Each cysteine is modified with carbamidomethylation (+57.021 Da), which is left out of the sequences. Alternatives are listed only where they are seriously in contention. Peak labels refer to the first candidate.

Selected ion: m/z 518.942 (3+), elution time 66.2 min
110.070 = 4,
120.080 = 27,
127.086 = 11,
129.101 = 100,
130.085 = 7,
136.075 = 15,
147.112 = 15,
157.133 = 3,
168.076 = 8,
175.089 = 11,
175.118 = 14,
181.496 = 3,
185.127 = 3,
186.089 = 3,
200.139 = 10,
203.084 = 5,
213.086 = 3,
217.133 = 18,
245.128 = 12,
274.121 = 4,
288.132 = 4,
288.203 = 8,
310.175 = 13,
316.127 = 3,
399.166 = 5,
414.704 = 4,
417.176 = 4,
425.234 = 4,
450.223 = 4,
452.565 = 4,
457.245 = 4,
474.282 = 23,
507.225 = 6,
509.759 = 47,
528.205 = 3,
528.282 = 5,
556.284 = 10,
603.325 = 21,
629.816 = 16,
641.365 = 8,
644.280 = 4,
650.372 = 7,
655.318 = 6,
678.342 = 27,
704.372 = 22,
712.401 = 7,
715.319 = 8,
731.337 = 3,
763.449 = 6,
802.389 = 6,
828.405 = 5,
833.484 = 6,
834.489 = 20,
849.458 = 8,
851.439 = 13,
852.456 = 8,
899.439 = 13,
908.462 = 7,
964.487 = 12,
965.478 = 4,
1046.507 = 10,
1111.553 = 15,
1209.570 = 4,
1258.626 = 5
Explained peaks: 147.112 -> y1 | 310.175 -> y2 | 457.245 -> y3 | 528.282 -> y4 | 641.365 -> y5 | 712.401 -> y6 | 849.458 -> y7 | 425.234 -> y7++ | 964.487 -> y8 | 1111.553 -> y9 | 556.284 -> y9++ | 1258.626 -> y10 | 629.816 -> y10++ | 678.342 -> y11++ | 452.565 -> y11+++ | 200.139 -> b2 | 129.101 -> y1-H2O | 130.085 -> y1-NH3 | 507.225 -> int PFFD | 644.280 -> int PFFDH | 715.319 -> int PFFDHA | 110.070 -> imm. H | 120.080 -> imm. F | 136.075 -> imm. Y
Possible peptides:
1. AKPFFDHALAFYK (confident, 99%)
PTMs: none
Theoretical neutral mass: 1553.8031 Da
Intensity explained: 48%
Bonds covered: 11 of 12
Organism: Toxoplasma gondii
Neutral mass: 1553.804 Da
Probable second peptide in the scan: QGFTEWIR/2 at m/z 518.76, with 175.118 -> y1 | 186.089 -> b2 | 288.203 -> y2 | 474.282 -> y3 | 603.325 -> y4 | 704.372 -> y5 | 851.439 -> y6 | 908.462 -> y7

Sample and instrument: The sample analysed here came from Toxoplasma gondii ME49. Recorded for this sample: strain: ME49; extract: in-gel tryptic digest. The protein sample was treated with trypsin for digestion. MS used: Orbitrap Eclipse.